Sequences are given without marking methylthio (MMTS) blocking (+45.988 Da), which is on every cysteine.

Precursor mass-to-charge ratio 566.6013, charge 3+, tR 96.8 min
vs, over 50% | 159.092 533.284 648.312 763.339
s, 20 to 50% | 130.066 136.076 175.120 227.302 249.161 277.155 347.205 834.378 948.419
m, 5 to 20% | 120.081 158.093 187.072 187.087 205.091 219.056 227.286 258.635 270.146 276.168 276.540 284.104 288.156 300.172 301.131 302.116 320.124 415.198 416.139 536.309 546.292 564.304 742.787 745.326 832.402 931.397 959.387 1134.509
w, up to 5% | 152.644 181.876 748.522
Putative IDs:
1. LYSSLWNADDWATR, 85%
2. IYSSLWNADDWATR, 10%
The I/L forms fit the peaks equally well.
Formula: C77H108N20O24; Theoretical neutral mass: 1696.7845 Da; Error: -1.4 ppm; Backbone bonds with an ion: 10 of 13; Observed mass: 1696.782 Da; Stretches of unproven order: L1-Y2, S3-L5
What each peak is, assuming the first: 159.092 -> imm W | 763.339 -> y6+ | 533.284 -> y4+ | 648.312 -> y5+ | 136.076 -> imm Y | 249.161 -> a2+ | 347.205 -> y3+ | 834.378 -> y7+ | 948.419 -> y8+ | 277.155 -> b2+ | 175.120 -> y1+ | 276.168 -> y2+ | 270.146 -> internal SSL-H2O | 288.156 -> internal SSL | 301.131 -> internal WN | 931.397 -> y8-NH3+ | 158.093 -> y1-NH3+ | 302.116 -> internal DW | 1134.509 -> y9+ | 300.172 -> internal LW | 745.326 -> y6-H2O+ | 564.304 -> b5+ | 546.292 -> b5-H2O+ | 536.309 -> a5+ | 187.072 -> internal AD | 258.635 -> y4-NH3++

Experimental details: The sample originates from Arabidopsis thaliana. Experimental condition: strain: Col-0; material: seedlings, 7-day-old; extract: streptavidin pull-down of biotinylated proteins, on-bead trypsin digest. Protein cleavage by trypsin. Instrument: Orbitrap Exploris 480; fragmentation: HCD.